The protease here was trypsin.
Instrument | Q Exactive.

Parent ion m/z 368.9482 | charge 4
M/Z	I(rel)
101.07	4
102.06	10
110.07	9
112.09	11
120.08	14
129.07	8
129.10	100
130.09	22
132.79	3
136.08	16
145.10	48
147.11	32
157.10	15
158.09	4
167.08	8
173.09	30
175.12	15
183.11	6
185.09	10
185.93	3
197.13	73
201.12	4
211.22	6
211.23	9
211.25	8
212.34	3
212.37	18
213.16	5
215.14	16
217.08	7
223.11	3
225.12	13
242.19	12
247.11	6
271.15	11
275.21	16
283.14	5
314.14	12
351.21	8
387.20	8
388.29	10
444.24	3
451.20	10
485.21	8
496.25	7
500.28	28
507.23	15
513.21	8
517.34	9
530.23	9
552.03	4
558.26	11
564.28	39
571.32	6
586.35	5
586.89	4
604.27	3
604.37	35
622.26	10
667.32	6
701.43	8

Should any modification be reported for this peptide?
Nope.

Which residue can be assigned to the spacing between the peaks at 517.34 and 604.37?
A gap of 87.03 fits serine (S), residue mass 87.03.

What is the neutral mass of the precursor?
By the relation M = (m/z − 1.00728) × 4, M is 1471.764 Da.

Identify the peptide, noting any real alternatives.
#1 ELDRNGSPSEIKK	high, 99%

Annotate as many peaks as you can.
ion	m/z
a1	102.06
imm R-NH3	112.09
y1-H2O	129.10
y1-NH3	130.09
y1	147.11
a2	215.14
b2-H2O	225.12
y2	275.21
internal PSE	314.14
y6++	351.21
y3	388.29
b4-H2O	496.25
y4	517.34
y5-H2O	586.35
y5	604.37
b6-H2O	667.32
y6	701.43

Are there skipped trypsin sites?
Missed after R4 and K12; count 2.

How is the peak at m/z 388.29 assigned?
m/z: 388.29 | Ion: y3 | Description: the last 3 residues (IKK), charge 1+

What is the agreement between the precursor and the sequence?
The error is +0.4 ppm, given a calculated m/z of 368.9480.

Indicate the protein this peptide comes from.
Repressor Rok (rok, O34857), residues 39 to 51.